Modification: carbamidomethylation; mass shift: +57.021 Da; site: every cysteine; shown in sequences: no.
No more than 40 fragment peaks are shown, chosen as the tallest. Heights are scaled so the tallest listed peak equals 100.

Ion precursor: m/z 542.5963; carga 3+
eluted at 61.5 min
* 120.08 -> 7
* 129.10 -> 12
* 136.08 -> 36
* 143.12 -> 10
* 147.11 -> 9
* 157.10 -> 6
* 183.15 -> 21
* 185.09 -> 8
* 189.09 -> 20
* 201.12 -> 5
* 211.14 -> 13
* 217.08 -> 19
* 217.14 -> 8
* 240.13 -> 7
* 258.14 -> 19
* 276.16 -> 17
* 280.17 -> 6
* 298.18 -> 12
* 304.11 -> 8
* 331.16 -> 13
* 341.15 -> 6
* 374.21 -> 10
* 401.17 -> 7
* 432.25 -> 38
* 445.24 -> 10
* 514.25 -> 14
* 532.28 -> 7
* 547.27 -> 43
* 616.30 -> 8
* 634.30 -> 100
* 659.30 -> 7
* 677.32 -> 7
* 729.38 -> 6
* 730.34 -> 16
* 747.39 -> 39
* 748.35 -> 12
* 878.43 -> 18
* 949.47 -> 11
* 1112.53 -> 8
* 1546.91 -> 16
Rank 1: SESPIYAMLSN(+0.98)GVEK
How sure: almost certain
Other contenders: nothing close
Elemental formula: C70H112N16O26S | Monoisotopic mass: 1624.7654 Da | Mass error: +1.0 ppm | Intensity explained: 88% | Cleavages seen: 12 of 14 | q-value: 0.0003 | From protein: BMP family ABC transporter substrate-binding protein (tpn, A0A0B7GZX0) | Precursor neutral mass: 1624.767 Da
Peak labels:
  129.10 y1-H2O
  136.08 imm. Y
  147.11 y1
  157.10 GV internal
  183.15 PI-CO internal
  185.09 SP internal
  189.09 a2
  201.12 LS internal
  211.14 PI internal
  217.08 b2
  258.14 y2-H2O
  276.16 y2
  280.17 SPI-H2O internal
  298.18 SPI internal
  304.11 b3
  374.21 PIY internal
  401.17 b4
  432.25 y4
  445.24 PIYA internal
  514.25 b5
  547.27 y5
  616.30 y6-H2O
  634.30 y6
  659.30 b6-H2O
  677.32 b6
  729.38 y7-H2O
  730.34 b7-H2O
  747.39 y7
  748.35 b7
  878.43 y8
  949.47 y9
  1112.53 y10

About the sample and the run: The sample: organism: Treponema phagedenis; material: cell pellet. For digestion, trypsin was used. MS used: Q Exactive.